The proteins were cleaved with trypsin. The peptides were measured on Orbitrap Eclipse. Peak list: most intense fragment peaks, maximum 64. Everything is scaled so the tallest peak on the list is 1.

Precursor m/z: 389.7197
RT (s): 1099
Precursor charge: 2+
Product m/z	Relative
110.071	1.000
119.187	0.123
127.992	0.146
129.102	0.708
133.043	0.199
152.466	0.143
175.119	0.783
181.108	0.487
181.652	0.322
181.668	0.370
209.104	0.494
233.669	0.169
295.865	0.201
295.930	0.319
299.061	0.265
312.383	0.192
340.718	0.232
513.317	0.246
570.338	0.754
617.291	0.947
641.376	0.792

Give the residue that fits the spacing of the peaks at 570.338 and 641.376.
Observed difference: 71.038. Matching residue: alanine (A). Residue mass: 71.037.

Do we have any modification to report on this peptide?
None to report.

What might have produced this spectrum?
HAGPAAVR (confident)

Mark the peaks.
110.071 = immonium H, 175.119 = y1, 181.108 = a2, 209.104 = b2, 513.317 = y5, 570.338 = y6, 641.376 = y7

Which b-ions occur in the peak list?
b2.